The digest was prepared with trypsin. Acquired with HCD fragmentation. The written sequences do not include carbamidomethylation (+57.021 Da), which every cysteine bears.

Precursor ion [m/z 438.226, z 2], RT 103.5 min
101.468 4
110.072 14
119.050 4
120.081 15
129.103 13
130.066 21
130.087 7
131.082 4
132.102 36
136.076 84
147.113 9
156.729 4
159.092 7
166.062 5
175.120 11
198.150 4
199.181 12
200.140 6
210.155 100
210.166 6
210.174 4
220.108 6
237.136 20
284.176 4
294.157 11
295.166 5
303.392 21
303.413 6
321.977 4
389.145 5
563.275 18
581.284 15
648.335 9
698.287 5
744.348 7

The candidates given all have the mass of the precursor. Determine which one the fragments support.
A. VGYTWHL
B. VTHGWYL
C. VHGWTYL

C; VHGWTYL.

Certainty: 0.95
Labelled peaks: {"Imm-H": 110.072, "y1": 132.102, "Imm-Y": 136.076, "Imm-W": 159.092, "b2": 237.136, "b3": 294.157, "y2": 295.166, "b5-H2O": 563.275, "b5": 581.284, "b6": 744.348}